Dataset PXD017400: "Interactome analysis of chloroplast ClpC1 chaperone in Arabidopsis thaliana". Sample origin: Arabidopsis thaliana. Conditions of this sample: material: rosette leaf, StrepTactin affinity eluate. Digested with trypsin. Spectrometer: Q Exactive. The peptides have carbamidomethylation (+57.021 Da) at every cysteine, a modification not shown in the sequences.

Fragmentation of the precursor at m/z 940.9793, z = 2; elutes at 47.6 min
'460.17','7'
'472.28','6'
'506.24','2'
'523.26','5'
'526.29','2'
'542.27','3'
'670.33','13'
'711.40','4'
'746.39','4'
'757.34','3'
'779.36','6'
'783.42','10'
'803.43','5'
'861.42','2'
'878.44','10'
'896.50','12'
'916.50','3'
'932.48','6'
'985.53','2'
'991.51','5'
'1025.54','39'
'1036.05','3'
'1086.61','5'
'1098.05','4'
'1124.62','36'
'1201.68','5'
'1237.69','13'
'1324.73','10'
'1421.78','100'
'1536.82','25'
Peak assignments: 523.26 is y4, 670.33 is y5, 783.42 is y6, 896.50 is y7, 1025.54 is y8, 1124.62 is y9, 1237.69 is y10, 1324.73 is y11, 1421.78 is y12, 711.40 is y12(2+), 1536.82 is y13, 460.17 is b4, 757.34 is b7, 506.24 is y4-NH3, 526.29 is int(PSLVE)
Shortlist: {"TDQDPSLVELLFQYGR": "99%"}
PTMs: none
Calculated monoisotopic mass: 1879.9316 Da
Mass error: +6.6 ppm
Cleavages seen: 10 of 15
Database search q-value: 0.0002
Order not fixed by the main ion series: T1-Q3, Q13-R16